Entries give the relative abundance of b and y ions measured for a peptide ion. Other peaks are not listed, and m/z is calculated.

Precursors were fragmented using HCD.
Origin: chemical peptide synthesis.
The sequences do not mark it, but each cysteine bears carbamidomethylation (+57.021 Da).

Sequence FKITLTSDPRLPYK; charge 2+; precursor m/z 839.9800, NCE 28
mz:147.113 ab:90 [y1]
mz:276.171 ab:220 [b2]
mz:389.255 ab:140 [b3]
mz:490.302 ab:90 [b4]
mz:603.386 ab:90 [b5]
mz:702.398 ab:110 [y12 2+]
mz:704.434 ab:40 [b6]
mz:773.467 ab:1000 [y6]
mz:888.494 ab:60 [y7]
mz:906.493 ab:380 [b8]
mz:975.526 ab:70 [y8]
mz:1076.573 ab:230 [y9]
mz:1189.658 ab:110 [y10]
mz:1272.731 ab:40 [b11]
mz:1290.705 ab:220 [y11]
mz:1403.789 ab:170 [y12]

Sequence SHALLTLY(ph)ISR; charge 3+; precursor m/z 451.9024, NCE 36
mz:175.119 ab:290 [y1]
mz:225.098 ab:330 [b2]
mz:262.151 ab:330 [y2]
mz:296.135 ab:710 [b3]
mz:366.178 ab:100 [y5 2+]
mz:375.235 ab:310 [y3]
mz:409.219 ab:400 [b4]
mz:522.303 ab:130 [b5]
mz:618.265 ab:1000 [y4]
mz:623.351 ab:80 [b6]
mz:731.349 ab:260 [y5]
mz:832.396 ab:40 [y6]

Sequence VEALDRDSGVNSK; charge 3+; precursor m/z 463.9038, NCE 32
mz:147.113 ab:130 [y1]
mz:229.118 ab:270 [b2]
mz:234.145 ab:250 [y2]
mz:300.155 ab:30 [b3]
mz:348.188 ab:140 [y3]
mz:431.723 ab:90 [y8 2+]
mz:447.256 ab:20 [y4]
mz:489.236 ab:70 [y9 2+]
mz:504.278 ab:30 [y5]
mz:545.778 ab:160 [y10 2+]
mz:581.297 ab:1000 [y11 2+]
mz:591.310 ab:60 [y6]
mz:645.818 ab:600 [y12 2+]
mz:706.337 ab:20 [y7]
mz:943.448 ab:80 [b9]
mz:977.465 ab:20 [y9]

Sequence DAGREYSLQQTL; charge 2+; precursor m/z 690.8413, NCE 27
mz:132.102 ab:220 [y1]
mz:187.071 ab:50 [b2]
mz:233.150 ab:830 [y2]
mz:244.093 ab:30 [b3]
mz:361.208 ab:250 [y3]
mz:390.170 ab:40 [b7 2+]
mz:400.194 ab:70 [b4]
mz:446.712 ab:120 [b8 2+]
mz:489.267 ab:90 [y4]
mz:510.741 ab:360 [b9 2+]
mz:529.237 ab:90 [b5]
mz:574.770 ab:350 [b10 2+]
mz:625.294 ab:500 [b11 2+]
mz:689.383 ab:20 [y6]
mz:692.300 ab:350 [b6]
mz:779.332 ab:360 [b7]
mz:892.416 ab:830 [b8]
mz:1020.474 ab:1000 [b9]
mz:1148.533 ab:450 [b10]
mz:1194.611 ab:10 [y10]
mz:1249.581 ab:20 [b11]

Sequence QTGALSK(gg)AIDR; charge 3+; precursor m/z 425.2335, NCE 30
mz:175.119 ab:230 [y1]
mz:202.119 ab:40 [y3 2+]
mz:230.114 ab:70 [b2]
mz:290.146 ab:230 [y2]
mz:358.172 ab:40 [b4]
mz:358.706 ab:90 [y5 2+]
mz:402.222 ab:180 [y6 2+]
mz:403.230 ab:490 [y3]
mz:458.764 ab:70 [y7 2+]
mz:471.256 ab:30 [b5]
mz:474.267 ab:1000 [y4]
mz:494.283 ab:30 [y8 2+]
mz:522.793 ab:20 [y9 2+]
mz:573.317 ab:10 [y10 2+]
mz:716.405 ab:90 [y5]
mz:803.437 ab:140 [y6]
mz:916.521 ab:30 [y7]

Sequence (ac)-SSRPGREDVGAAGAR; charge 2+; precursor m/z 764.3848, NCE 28
mz:175.119 ab:200 [y1]
mz:246.156 ab:20 [y2]
mz:303.178 ab:20 [y3]
mz:373.183 ab:330 [b3]
mz:374.215 ab:30 [y4]
mz:445.252 ab:20 [y5]
mz:464.218 ab:80 [b8 2+]
mz:502.273 ab:40 [y6]
mz:527.257 ab:30 [b5]
mz:578.297 ab:110 [y12 2+]
mz:601.342 ab:1000 [y7]
mz:641.810 ab:50 [b13 2+]
mz:656.347 ab:60 [y13 2+]
mz:677.329 ab:180 [b14 2+]
mz:683.358 ab:350 [b6]
mz:699.863 ab:50 [y14 2+]
mz:716.369 ab:280 [y8]
mz:812.401 ab:70 [b7]
mz:845.411 ab:70 [y9]
mz:927.428 ab:400 [b8]
mz:1001.512 ab:20 [y10]
mz:1155.587 ab:130 [y12]
mz:1353.651 ab:40 [b14]

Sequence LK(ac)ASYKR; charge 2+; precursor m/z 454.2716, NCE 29
mz:175.119 ab:260 [y1]
mz:284.197 ab:450 [b2]
mz:303.214 ab:50 [y2]
mz:355.234 ab:90 [b3]
mz:397.730 ab:160 [y6 2+]
mz:466.277 ab:50 [y3]
mz:553.309 ab:230 [y4]
mz:624.346 ab:1000 [y5]
mz:794.452 ab:70 [y6]

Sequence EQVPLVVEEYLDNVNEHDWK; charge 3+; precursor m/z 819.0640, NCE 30
mz:147.113 ab:80 [y1]
mz:258.108 ab:1000 [b2]
mz:333.192 ab:360 [y2]
mz:357.177 ab:160 [b3]
mz:448.219 ab:110 [y3]
mz:578.755 ab:50 [y9 2+]
mz:585.278 ab:210 [y4]
mz:714.321 ab:60 [y5]
mz:716.828 ab:50 [y11 2+]
mz:781.350 ab:70 [y12 2+]
mz:828.363 ab:270 [y6]
mz:845.871 ab:80 [y13 2+]
mz:895.405 ab:210 [y14 2+]
mz:927.432 ab:80 [y7]
mz:944.939 ab:160 [y15 2+]
mz:1001.481 ab:70 [y16 2+]
mz:1041.475 ab:260 [y8]
mz:1050.008 ab:510 [y17 2+]
mz:1099.542 ab:60 [y18 2+]
mz:1156.502 ab:290 [y9]
mz:1269.586 ab:180 [y10]
mz:1432.649 ab:130 [y11]
mz:1561.692 ab:60 [y12]
mz:1690.734 ab:80 [y13]
mz:1789.803 ab:50 [y14]

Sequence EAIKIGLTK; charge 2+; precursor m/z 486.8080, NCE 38
mz:147.113 ab:840 [y1]
mz:201.087 ab:710 [b2]
mz:248.160 ab:1000 [y2]
mz:314.171 ab:80 [b3]
mz:330.226 ab:160 [y6 2+]
mz:361.245 ab:160 [y3]
mz:386.768 ab:80 [y7 2+]
mz:418.266 ab:860 [y4]
mz:422.287 ab:100 [y8 2+]
mz:531.350 ab:760 [y5]
mz:555.350 ab:50 [b5]
mz:612.372 ab:70 [b6]
mz:659.445 ab:590 [y6]
mz:725.456 ab:20 [b7]
mz:772.529 ab:170 [y7]
mz:843.566 ab:40 [y8]

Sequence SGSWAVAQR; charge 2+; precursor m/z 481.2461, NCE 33
mz:145.061 ab:120 [b2]
mz:175.119 ab:160 [y1]
mz:232.093 ab:90 [b3]
mz:303.178 ab:70 [y2]
mz:365.703 ab:30 [y6 2+]
mz:374.215 ab:390 [y3]
mz:418.172 ab:10 [b4]
mz:473.283 ab:600 [y4]
mz:489.209 ab:30 [b5]
mz:544.320 ab:1000 [y5]
mz:730.399 ab:260 [y6]
mz:817.432 ab:80 [y7]
mz:874.453 ab:20 [y8]

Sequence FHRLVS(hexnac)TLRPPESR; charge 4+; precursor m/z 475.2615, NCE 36
mz:175.119 ab:260 [y1]
mz:262.151 ab:1000 [y2]
mz:285.135 ab:270 [b2]
mz:293.153 ab:210 [y5 2+]
mz:441.236 ab:100 [b3]
mz:488.246 ab:110 [y4]
mz:546.298 ab:30 [b12 3+]
mz:554.320 ab:120 [b4]
mz:584.323 ab:30 [y13 3+]
mz:585.299 ab:840 [y5]
mz:653.388 ab:40 [b5]